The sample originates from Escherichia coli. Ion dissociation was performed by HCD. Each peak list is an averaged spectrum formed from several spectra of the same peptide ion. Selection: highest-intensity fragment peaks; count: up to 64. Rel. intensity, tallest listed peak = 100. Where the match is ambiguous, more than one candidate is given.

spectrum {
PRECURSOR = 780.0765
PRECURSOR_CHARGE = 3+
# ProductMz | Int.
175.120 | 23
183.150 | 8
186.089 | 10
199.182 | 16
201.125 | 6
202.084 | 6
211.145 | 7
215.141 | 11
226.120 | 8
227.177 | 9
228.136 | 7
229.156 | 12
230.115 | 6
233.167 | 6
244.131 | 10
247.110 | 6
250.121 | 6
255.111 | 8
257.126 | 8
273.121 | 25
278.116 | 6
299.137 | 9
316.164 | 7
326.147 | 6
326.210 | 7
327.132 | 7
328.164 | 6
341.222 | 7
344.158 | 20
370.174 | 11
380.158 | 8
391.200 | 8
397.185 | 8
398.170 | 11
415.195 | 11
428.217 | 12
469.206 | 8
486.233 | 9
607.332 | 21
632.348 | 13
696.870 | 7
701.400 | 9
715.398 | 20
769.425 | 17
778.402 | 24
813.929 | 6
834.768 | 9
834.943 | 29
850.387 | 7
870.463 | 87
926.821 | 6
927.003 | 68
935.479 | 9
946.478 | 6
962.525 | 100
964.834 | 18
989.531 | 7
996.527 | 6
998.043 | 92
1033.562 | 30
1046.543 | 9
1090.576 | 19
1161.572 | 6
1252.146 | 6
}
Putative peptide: ASNAAAIALYESLGFNEATIRR, probability 99%
Formula: C102H164N30O33; Theoretical neutral mass: 2337.2077 Da; Cleavages seen: 11 of 21; From protein: [Ribosomal protein bS18]-alanine N-acetyltransferase (rimI, P0A944); Position in protein: 106-127; Protein's organism: Escherichia coli
Fragment annotation:
mz,ion
175.120,y1 +R
632.348,y11²⁺
696.870,y12²⁺ +E
778.402,y13²⁺ +Y
834.943,y14²⁺ +L
870.463,y15²⁺ +A
927.003,y16²⁺ +I
962.525,y17²⁺ +A
998.043,y18²⁺ +A
1033.562,y19²⁺ +A
1090.576,y20²⁺ +N
273.121,b3 +ASN
344.158,b4 +A
415.195,b5 +A
486.233,b6 +A
989.531,y8-NH3
1046.543,y9-NH3
255.111,b3-H2O
326.147,b4-H2O
327.132,b4-NH3
397.185,b5-H2O
398.170,b5-NH3
469.206,b6-NH3
316.164,a4
186.089,internal-NA
201.125,internal-SL
202.084,internal-SN
215.141,internal-TI
257.126,internal-NAA
328.164,internal-NAAA